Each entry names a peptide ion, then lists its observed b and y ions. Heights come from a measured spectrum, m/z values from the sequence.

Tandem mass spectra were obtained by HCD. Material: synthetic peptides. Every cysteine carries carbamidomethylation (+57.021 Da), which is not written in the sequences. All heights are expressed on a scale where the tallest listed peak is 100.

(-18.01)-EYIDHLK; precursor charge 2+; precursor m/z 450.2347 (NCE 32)
147.113 ... 25 y1
256.645 ... 1 y4++
260.197 ... 30 y2
275.103 ... 7 b2
313.187 ... 26 y5++
388.187 ... 4 b3
394.719 ... 6 y6++
397.256 ... 44 y3
512.283 ... 100 y4
625.367 ... 44 y5
640.273 ... 23 b5
753.357 ... 4 b6

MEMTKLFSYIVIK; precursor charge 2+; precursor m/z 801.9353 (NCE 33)
147.113 ... 56 y1
260.197 ... 56 y2
261.090 ... 100 b2
359.265 ... 28 y3
392.131 ... 22 b3
472.349 ... 11 y4
493.179 ... 19 b4
555.850 ... 14 y9++
566.264 ... 6 b9++
606.374 ... 6 y10++
621.273 ... 8 b5
622.806 ... 3 b10++
635.413 ... 6 y5
671.894 ... 19 y11++
722.445 ... 17 y6
734.358 ... 25 b6
736.415 ... 11 y12++
869.513 ... 53 y7
881.426 ... 8 b7
968.458 ... 6 b8
982.597 ... 56 y8
1110.692 ... 28 y9
1131.521 ... 42 b9
1211.740 ... 25 y10
1244.605 ... 19 b10
1342.780 ... 11 y11
1343.674 ... 19 b11

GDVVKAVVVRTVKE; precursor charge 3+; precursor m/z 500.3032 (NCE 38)
148.060 ... 75 y1
173.056 ... 20 b2
272.124 ... 100 b3
276.155 ... 25 y2
366.224 ... 1 y6++
371.193 ... 10 b4
375.224 ... 2 y3
415.758 ... 6 y7++
465.293 ... 7 y8++
476.271 ... 2 y4
499.287 ... 2 b5
500.811 ... 15 y9++
512.319 ... 6 b10++
562.843 ... 8 b11++
564.859 ... 33 y10++
570.325 ... 13 b6
612.377 ... 4 b12++
614.393 ... 6 y11++
632.373 ... 9 y5
669.393 ... 7 b7
676.425 ... 2 b13++
731.441 ... 20 y6
768.461 ... 2 b8
830.509 ... 30 y7
929.578 ... 25 y8
1000.615 ... 40 y9
1128.710 ... 2 y10

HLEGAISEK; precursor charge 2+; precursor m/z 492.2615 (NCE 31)
147.113 ... 46 y1
251.150 ... 100 b2
276.155 ... 15 y2
354.687 ... 4 b7++
363.187 ... 54 y3
380.193 ... 8 b3
437.214 ... 4 b4
476.271 ... 13 y4
508.251 ... 44 b5
547.309 ... 5 y5
604.330 ... 29 y6
621.336 ... 30 b6
708.367 ... 15 b7
733.373 ... 98 y7
837.410 ... 13 b8
846.457 ... 67 y8

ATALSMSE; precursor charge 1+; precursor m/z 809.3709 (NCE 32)
148.060 ... 8 y1
173.092 ... 30 b2
235.092 ... 100 y2
244.129 ... 43 b3
357.213 ... 22 b4
366.133 ... 24 y3
453.165 ... 16 y4
575.286 ... 8 b6

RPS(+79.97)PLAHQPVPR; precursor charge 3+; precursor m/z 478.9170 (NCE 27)
175.119 ... 4 y1
234.650 ... 4 y4++
254.161 ... 28 b2
272.172 ... 10 y2
298.679 ... 1 y5++
367.209 ... 10 y6++
402.727 ... 1 y7++
420.200 ... 16 b7++
468.293 ... 100 y4
484.229 ... 30 b8++
507.796 ... 15 y9++
582.290 ... 3 b10++
591.295 ... 4 y10++
596.352 ... 20 y5
631.296 ... 5 b5
702.333 ... 17 b6
733.410 ... 4 y6
804.448 ... 3 y7
839.392 ... 14 b7

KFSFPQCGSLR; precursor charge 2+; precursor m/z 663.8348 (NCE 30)
175.119 ... 16 y1
276.171 ... 12 b2
288.203 ... 1 y2
363.203 ... 5 b3
409.203 ... 13 y7++
432.257 ... 4 y4
482.737 ... 5 y8++
510.271 ... 10 b4
592.287 ... 5 y5
720.346 ... 5 y6
817.398 ... 100 y7
964.467 ... 22 y8
1051.499 ... 68 y9
1198.567 ... 38 y10

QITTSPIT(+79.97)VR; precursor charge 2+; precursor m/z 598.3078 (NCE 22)
175.119 ... 18 y1
242.150 ... 42 b2
274.187 ... 18 y2
343.198 ... 10 b3
376.689 ... 4 y6++
427.213 ... 17 y7++
444.245 ... 4 b4
455.201 ... 9 y3
477.736 ... 15 y8++
531.277 ... 8 b5
665.338 ... 100 y5
752.370 ... 55 y6
853.418 ... 28 y7
954.466 ... 94 y8